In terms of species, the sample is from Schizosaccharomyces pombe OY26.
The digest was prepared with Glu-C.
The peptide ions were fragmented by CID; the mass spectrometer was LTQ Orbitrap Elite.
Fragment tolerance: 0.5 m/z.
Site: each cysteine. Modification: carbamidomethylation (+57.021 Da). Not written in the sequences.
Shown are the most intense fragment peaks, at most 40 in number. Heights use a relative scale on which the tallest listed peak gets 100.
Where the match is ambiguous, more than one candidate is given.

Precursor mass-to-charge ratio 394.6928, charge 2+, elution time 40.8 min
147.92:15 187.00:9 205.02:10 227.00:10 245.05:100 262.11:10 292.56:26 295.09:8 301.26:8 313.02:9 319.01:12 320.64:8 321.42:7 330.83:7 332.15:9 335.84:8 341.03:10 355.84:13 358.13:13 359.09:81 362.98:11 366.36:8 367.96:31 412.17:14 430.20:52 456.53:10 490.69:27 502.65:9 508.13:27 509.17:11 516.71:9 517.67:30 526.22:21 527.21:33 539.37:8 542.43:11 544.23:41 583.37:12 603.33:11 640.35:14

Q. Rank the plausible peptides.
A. VSTAANPE
Confidence: 0.99

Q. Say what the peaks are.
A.
y1 147.92
b2 187.00
y2 245.05
b4-H2O or y3-H2O 341.03
y3 or b4 359.09
b5-H2O or y4-H2O 412.17
y4 or b5 430.20
b6-H2O 526.22
b6-NH3 527.21
b6 544.23

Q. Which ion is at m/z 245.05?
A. m/z 245.05 is identified as y2, representing the last 2 residues (PE), charge 1+.

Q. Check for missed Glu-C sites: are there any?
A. The peptide contains none.